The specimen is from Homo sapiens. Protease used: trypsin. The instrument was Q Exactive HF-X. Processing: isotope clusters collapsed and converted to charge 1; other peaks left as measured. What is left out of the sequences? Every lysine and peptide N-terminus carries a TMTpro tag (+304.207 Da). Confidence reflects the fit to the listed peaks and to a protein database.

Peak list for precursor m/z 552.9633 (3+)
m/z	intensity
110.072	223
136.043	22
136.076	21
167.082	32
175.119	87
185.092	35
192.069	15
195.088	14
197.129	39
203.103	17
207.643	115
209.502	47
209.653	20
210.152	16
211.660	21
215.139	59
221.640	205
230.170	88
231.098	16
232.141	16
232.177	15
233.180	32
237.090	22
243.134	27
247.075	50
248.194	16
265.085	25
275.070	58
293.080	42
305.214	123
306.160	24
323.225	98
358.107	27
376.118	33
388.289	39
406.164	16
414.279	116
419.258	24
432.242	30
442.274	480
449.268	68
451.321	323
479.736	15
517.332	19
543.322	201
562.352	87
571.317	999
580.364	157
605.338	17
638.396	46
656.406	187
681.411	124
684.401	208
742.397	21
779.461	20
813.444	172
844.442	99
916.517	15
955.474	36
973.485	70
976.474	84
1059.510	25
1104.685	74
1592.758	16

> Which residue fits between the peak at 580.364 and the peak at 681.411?
The spacing comes out at 101.047. That corresponds to threonine (T), residue mass 101.048.

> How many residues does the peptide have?
Peptide length = 8 residues.

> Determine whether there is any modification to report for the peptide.
Yes, the peptide is modified: dioxidation on M5.

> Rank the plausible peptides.
* HEIEM[Dioxidation]TEK (confidence 90%)

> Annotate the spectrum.
y1 +K at 451.32; y2 +E at 580.36; y3 +T at 681.41; y4 +M[Dioxidation] at 844.44; y5 +E at 973.49; b1 +H at 442.27; b1^2+ at 221.64; b2 +E at 571.32; b3 +I at 684.40; b4 +E at 813.44; b5 +M[Dioxidation] at 976.47; y2-H2O at 562.35; y5-H2O at 955.47; b5-H2O^2+ at 479.74; b6-H2O at 1059.51; a1 at 414.28; a2 at 543.32; a3 at 656.41; TE-CO internal at 203.10; EI-CO internal at 215.14; TE internal at 231.10; M[Dioxidation]T-CO internal at 237.09; EI internal at 243.13; M[Dioxidation]T-H2O internal at 247.08; M[Dioxidation]T internal at 265.09; EM[Dioxidation]-H2O internal at 275.07; EM[Dioxidation] internal at 293.08; IEM[Dioxidation] internal at 406.16; imm H at 110.07; tag ion at 305.21

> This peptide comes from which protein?
Laminin subunit alpha-2 (LAMA2, P24043), residues 1302 to 1309.